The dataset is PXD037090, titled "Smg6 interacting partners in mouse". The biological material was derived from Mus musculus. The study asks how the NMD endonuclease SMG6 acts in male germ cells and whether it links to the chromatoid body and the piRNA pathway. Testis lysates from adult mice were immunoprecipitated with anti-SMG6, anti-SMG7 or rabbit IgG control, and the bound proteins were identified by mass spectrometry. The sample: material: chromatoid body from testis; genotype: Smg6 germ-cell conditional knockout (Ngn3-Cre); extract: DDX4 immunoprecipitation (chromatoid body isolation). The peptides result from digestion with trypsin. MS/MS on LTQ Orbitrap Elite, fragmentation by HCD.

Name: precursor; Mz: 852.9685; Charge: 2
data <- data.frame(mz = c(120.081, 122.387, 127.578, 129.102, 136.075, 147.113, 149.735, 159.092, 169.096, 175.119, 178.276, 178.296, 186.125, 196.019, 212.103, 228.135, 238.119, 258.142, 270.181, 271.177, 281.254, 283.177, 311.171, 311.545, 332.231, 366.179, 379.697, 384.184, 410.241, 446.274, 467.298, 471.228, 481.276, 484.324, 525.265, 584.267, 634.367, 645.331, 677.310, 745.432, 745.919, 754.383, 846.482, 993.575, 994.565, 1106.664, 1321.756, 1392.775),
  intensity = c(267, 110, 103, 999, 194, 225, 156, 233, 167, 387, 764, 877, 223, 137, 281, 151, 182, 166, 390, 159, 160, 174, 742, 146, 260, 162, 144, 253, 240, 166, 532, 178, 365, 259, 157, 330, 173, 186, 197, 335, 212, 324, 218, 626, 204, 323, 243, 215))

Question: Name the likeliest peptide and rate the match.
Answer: AGSPASQLFTSNLVGKK (high)

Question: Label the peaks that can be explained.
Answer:
120.081	immonium F
129.102	y1-H2O
147.113	y1
270.181	LVG internal
332.231	y3
366.179	b5-H2O
384.184	b5
471.228	b6
745.432	y14^2+
993.575	y9
1106.664	y10
1321.756	y12
1392.775	y13

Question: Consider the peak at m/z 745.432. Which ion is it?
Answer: The identity of the m/z 745.432 peak is y14^2+: the last 14 residues (PASQLFTSNLVGKK), charge 2+.

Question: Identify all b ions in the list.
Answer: b5 and b6.